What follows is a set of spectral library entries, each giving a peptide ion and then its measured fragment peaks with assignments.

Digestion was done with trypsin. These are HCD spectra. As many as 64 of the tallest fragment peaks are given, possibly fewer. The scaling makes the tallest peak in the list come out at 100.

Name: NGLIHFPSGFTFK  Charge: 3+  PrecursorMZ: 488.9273
103.05:5
110.02:4
110.07:68 <immonium H>
120.08:100 <immonium F>
127.05:8
129.10:23 <y1-H2O>
130.09:18 <y1-NH3>
132.08:5
133.06:7
136.08:10
143.12:5
144.08:10 <a2>
147.11:26 <y1>
159.09:14
166.06:14
170.06:10
172.07:14 <b2>
173.13:7
175.12:6
177.10:5
181.10:9
191.12:5
199.18:11
201.12:5
215.14:8
221.13:5 <int(FT-CO)>
223.11:12
223.16:10 <int(IH-CO)>
226.12:5
234.12:10
240.13:4
243.13:8
249.12:4 <int(FT)>
251.10:9
251.15:29 <int(IH)>
257.14:14
285.13:15
285.16:4 <b3>
294.18:22 <y2>
361.19:5
364.23:4 <int(LIH)>
389.18:4
392.20:5 <y7²⁺>
395.23:17 <y3>
398.22:15 <int(IHF)>
459.23:4
462.27:11
472.22:5
476.26:5
501.25:14
518.27:5 <b5-NH3>
534.27:9 <y9²⁺>
542.30:5 <y4>
545.31:4
590.81:5 <y10²⁺>
599.32:15 <y5>
606.30:5
648.32:8
662.40:5
686.35:18 <y6>
756.40:5
765.40:7 <y7-H2O>
783.40:37 <y7>
930.47:22 <y8>
Confidence: very strong, 99%

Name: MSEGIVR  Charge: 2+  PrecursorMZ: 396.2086
56.05:44
60.05:3 <immonium S>
61.01:15
63.70:1
69.07:1
70.03:1
70.07:10
72.08:15 <immonium V>
73.37:3
74.06:4
75.06:2
84.05:7 <immonium E-H2O>
84.08:5
86.10:31 <immonium L/I>
87.06:2
98.06:1
101.07:3
102.06:7 <immonium E>
104.05:100 <immonium M>
106.05:2
110.07:7
112.09:2 <immonium R-NH3>
117.07:1
120.08:11
129.10:5
130.09:3
133.04:1
136.08:9
142.10:2
143.12:2 <int(GI-CO)>
146.06:20
147.11:6
157.13:1
158.09:2 <y1-NH3>
171.08:2
171.11:2 <int(GI)>
174.06:2
175.12:19 <y1>
187.07:1 <int(EG)>
187.14:6
189.09:4 <int(SE-CO)>
191.08:23 <a2>
199.07:2 <int(SE-H2O)>
201.07:5 <b2-H2O>
215.14:1
217.08:4 <int(SE)>
219.08:8 <b2>
244.17:2
257.16:8 <y2-NH3>
260.20:2
274.10:4 <int(SEG)>
274.19:6 <y2>
300.16:2 <int(EGI)>
330.11:2 <b3-H2O>
359.19:2
387.19:2 <int(SEGI)>
387.27:3 <y3>
444.29:28 <y4>
555.32:3 <y5-H2O>
556.32:1
573.34:27 <y5>
642.36:4 <y6-H2O>
660.37:53 <y6>
670.35:3
Confidence: very strong, 99%